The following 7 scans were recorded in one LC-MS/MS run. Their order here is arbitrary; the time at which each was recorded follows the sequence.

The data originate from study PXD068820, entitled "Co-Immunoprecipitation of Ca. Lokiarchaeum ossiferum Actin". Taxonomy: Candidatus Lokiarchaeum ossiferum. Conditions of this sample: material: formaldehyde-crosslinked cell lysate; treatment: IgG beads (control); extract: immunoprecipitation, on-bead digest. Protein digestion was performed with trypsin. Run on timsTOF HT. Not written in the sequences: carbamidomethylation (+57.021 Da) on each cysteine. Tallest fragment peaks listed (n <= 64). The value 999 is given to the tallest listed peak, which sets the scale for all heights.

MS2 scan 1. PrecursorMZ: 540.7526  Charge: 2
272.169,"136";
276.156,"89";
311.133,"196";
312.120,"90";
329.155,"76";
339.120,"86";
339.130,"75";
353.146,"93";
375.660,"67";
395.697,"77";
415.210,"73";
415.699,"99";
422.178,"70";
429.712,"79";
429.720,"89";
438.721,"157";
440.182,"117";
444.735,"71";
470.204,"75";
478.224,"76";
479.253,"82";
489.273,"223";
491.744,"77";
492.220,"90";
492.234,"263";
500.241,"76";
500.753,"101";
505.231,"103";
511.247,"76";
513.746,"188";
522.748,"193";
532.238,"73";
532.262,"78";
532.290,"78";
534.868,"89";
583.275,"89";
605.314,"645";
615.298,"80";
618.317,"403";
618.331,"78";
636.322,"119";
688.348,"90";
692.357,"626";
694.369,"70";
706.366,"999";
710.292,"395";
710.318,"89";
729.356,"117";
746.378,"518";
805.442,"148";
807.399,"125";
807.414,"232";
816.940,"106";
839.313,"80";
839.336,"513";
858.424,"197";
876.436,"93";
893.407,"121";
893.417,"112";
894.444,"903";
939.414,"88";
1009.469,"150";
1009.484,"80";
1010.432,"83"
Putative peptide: ADSTTLTDEK - 99%
Explained peaks: 276.156 is y2, 395.697 is y7-NH3^2, 438.721 is y8-H2O^2, 492.234 is y4, 505.231 is y9^2, 532.238 is prec-NH3^2, 605.314 is y5, 688.348 is y6-H2O, 706.366 is y6, 807.414 is y7, 876.436 is y8-H2O, 894.444 is y8, 1009.469 is y9
Retention time: 17.6 min

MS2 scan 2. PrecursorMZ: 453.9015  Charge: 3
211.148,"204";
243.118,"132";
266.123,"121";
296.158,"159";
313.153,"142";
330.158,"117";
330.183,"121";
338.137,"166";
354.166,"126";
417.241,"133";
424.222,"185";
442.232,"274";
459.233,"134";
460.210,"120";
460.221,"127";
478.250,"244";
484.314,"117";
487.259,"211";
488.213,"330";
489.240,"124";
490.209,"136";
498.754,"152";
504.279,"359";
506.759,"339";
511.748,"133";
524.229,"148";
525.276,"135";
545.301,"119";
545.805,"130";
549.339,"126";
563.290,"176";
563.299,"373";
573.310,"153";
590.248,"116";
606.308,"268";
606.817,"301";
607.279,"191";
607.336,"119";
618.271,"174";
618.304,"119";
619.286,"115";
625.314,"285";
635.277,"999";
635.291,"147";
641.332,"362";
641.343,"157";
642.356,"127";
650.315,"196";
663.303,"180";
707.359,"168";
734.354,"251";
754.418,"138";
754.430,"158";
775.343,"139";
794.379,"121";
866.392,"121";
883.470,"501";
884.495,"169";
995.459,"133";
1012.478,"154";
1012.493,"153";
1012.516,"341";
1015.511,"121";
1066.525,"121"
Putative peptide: FSLEEIHQQTK - 99%
Explained peaks: 330.183 is b3-H2O, 442.232 is y7^2, 459.233 is b4-H2O, 487.259 is y4-NH3, 504.279 is y4, 506.759 is y8^2, 563.299 is y9^2, 606.817 is y10^2, 641.332 is y5, 754.418 is y6, 883.470 is y7, 1012.516 is y8
Retention time: 33.3 min

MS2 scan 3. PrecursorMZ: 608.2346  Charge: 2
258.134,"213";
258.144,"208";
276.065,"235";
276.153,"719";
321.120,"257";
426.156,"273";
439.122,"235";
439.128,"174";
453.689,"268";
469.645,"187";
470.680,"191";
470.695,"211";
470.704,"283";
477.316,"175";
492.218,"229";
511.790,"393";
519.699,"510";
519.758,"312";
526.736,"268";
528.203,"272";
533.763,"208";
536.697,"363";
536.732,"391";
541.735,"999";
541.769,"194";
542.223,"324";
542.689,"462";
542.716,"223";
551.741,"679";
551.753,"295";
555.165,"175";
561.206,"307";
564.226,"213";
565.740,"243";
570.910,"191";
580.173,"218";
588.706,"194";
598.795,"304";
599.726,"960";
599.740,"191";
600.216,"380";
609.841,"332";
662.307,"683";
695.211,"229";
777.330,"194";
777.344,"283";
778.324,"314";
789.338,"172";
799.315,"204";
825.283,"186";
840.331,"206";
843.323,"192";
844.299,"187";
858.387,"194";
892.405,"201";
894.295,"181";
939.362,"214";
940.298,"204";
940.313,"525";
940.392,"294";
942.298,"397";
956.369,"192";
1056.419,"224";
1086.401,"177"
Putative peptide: CDYDDRDEK - 98%
Explained peaks: 258.144 is y2-H2O, 276.065 is b2, 276.153 is y2, 439.128 is b3, 470.704 is y7^2, 519.699 is y8-NH3^2, 599.726 is prec-NH3^2, 662.307 is y5, 777.344 is y6, 825.283 is b6, 940.313 is b7, 940.392 is y7
Retention time: 11.3 min

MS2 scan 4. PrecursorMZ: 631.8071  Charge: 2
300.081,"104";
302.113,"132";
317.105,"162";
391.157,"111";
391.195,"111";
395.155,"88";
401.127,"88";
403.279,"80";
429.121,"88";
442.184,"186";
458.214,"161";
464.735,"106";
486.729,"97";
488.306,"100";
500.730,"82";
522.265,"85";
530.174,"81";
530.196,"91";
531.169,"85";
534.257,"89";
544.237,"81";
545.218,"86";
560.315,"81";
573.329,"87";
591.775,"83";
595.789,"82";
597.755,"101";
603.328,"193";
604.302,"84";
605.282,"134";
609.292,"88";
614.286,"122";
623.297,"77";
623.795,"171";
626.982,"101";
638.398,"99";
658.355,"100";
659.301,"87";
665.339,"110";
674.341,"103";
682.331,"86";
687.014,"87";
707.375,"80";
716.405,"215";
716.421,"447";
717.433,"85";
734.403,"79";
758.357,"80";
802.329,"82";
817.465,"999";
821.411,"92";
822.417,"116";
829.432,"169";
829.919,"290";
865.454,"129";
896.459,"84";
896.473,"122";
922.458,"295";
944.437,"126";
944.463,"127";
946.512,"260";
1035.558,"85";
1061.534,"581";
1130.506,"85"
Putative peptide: SNDETLDDILK - 99%
Explained peaks: 300.081 is b3-NH3, 317.105 is b3, 429.121 is b4-NH3, 488.306 is y4, 522.265 is y9-H2O^2, 530.174 is b5-NH3, 603.328 is y5, 623.297 is prec-NH3^2, 716.421 is y6, 817.465 is y7, 946.512 is y8, 1061.534 is y9
Retention time: 43.7 min

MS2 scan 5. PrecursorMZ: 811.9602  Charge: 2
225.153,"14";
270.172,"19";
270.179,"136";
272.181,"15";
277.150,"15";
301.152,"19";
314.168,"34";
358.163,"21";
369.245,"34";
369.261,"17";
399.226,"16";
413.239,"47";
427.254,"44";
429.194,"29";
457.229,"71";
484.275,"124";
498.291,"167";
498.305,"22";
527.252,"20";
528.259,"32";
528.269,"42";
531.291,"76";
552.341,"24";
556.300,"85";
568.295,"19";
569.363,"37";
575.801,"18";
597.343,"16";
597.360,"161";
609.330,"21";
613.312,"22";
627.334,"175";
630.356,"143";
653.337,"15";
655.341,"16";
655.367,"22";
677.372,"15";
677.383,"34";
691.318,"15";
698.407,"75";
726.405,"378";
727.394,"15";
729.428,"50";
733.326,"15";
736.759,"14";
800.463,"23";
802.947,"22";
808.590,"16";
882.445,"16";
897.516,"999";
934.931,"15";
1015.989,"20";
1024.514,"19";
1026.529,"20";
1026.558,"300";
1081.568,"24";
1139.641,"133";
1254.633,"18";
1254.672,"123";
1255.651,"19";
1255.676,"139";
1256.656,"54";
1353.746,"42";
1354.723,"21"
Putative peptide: AVVVDLEPAVVENIR - 99%
Explained peaks: 270.179 is b3, 314.168 is int(VVD), 358.163 is int(DLE), 369.245 is b4, 399.226 is int(AVVE), 413.239 is int(VVVD), 427.254 is int(VVDL), 457.229 is int(VDLE), 484.275 is b5, 531.291 is y4, 569.363 is a6, 597.360 is b6, 630.356 is y5, 677.372 is y12^2, 698.407 is a7, 726.405 is b7, 729.428 is y6, 800.463 is y7, 802.947 is prec-H2O^2, 897.516 is y8, 1026.558 is y9, 1139.641 is y10, 1254.672 is y11, 1255.676 is y11 M+1, 1353.746 is y12
Retention time: 52.6 min

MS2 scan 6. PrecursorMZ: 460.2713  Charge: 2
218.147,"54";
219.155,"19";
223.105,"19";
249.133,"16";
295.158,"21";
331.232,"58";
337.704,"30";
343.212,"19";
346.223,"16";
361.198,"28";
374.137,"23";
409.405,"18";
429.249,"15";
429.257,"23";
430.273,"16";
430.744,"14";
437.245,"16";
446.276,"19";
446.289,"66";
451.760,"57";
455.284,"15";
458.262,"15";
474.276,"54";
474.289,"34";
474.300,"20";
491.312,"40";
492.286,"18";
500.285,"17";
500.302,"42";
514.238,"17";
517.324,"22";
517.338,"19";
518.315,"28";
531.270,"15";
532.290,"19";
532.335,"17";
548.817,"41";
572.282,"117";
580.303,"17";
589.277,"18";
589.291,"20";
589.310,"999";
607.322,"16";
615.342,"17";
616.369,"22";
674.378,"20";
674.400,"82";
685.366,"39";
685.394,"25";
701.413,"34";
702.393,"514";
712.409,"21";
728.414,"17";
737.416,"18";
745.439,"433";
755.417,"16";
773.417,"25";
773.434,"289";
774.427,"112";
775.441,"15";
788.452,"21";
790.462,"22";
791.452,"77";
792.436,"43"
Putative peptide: RFGIDLAK - 99%
Explained peaks: 218.147 is y2, 295.158 is b5^2, 331.232 is y3, 361.198 is b3, 446.289 is a4, 451.760 is prec-NH3^2, 474.276 is b4, 572.282 is b5-NH3, 589.310 is b5, 616.369 is y6, 674.400 is a6, 685.366 is b6-NH3, 702.393 is b6, 745.439 is y7-H2O, 755.417 is b7-H2O, 773.434 is b7
Retention time: 33.4 min

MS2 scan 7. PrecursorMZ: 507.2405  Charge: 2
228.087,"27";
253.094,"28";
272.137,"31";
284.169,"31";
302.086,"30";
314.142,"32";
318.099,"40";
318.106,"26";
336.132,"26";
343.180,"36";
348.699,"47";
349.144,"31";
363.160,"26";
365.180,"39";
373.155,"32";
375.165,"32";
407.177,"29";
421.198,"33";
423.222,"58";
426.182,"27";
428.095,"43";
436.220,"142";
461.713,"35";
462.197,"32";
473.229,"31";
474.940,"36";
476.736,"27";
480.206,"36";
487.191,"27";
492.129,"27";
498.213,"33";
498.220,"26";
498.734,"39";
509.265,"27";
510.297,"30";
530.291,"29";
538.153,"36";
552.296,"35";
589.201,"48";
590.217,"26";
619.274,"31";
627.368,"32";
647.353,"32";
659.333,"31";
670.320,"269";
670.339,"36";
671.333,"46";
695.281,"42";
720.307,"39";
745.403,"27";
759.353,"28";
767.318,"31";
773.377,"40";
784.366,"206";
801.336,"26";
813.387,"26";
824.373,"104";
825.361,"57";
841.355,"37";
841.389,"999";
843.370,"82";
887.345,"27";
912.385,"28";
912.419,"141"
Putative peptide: TAGNYAASMK - 99%
Explained peaks: 365.180 is y3, 421.198 is y8^2, 436.220 is y4, 498.734 is prec-NH3^2, 670.320 is y6, 784.366 is y7, 824.373 is y8-NH3, 841.389 is y8, 912.419 is y9
Retention time: 19.7 min